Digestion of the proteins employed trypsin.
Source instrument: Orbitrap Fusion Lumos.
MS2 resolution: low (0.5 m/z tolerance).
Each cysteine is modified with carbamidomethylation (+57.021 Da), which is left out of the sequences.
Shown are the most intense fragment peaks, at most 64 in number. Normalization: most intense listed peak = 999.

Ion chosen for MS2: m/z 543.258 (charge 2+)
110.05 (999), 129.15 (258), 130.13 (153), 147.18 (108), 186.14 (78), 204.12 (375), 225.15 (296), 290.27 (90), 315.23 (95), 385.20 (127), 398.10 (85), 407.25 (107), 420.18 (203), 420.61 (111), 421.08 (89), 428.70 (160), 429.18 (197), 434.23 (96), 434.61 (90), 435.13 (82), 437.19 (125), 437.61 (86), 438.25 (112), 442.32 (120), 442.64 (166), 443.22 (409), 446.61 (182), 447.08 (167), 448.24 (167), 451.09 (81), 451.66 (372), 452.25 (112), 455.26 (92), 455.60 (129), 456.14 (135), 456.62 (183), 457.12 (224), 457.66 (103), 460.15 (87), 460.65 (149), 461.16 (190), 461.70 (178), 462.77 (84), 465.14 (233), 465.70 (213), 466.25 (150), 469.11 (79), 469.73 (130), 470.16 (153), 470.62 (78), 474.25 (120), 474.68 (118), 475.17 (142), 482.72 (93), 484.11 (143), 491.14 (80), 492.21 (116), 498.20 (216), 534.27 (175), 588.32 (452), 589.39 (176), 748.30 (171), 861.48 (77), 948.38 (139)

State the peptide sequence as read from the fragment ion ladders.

The precursor ion at m/z 543.258 carries charge 2+, so its neutral mass is 1084.501 Da.

y ions: C-terminus first, starting mass water plus a proton (19.018):
y1 147.18: +128.16 = K/Q
y2 204.12: +56.94 = G
y4 420.18: +216.06 = perhaps D + T, or E + S (order unknown)
y5 491.14: +70.96 = A
y6 588.32: +97.18 = P
y7 748.30: +159.98 = C(+57.02)
y8 861.48: +113.18 = L/I
y9 948.38: +86.90 = S
MH+ exceeds the last y ion by 137.13, corresponding to H

Beginning at a proton (1.007), read the b ions from the N-terminus:
b2 225.15: +224.14 = perhaps H + S (order unknown)
b4 498.20: +273.05 = perhaps C(+57.02) + L/I, or S + W (order unknown)

Together the steps give HSLCPA<gap 216.06>G(K/Q), with each open stretch written as its mass. Leu and Ile weigh the same, so both are written L.

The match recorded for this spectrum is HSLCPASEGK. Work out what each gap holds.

216.06 = SE (calculated 216.075)
Peptide mass: 1084.497 Da (calculated).

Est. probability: 99%
Interpreted peaks:
| m/z | ion |
|---|---|
| 147.18 | y(1)+ |
| 204.12 | y(2)+ |
| 420.18 | y(4)+ |
| 491.14 | y(5)+ |
| 588.32 | y(6)+ |
| 748.30 | y(7)+ |
| 861.48 | y(8)+ |
| 948.38 | y(9)+ |
| 474.68 | y(9)++ |
| 225.15 | b(2)+ |
| 498.20 | b(4)+ |
| 186.14 | y(2)-H2O+ |
| 474.25 | y(5)-NH3+ |
| 470.16 | a(4)+ |
| 534.27 | precursor-H2O++ |
| 589.39 | y(6)+ isotope |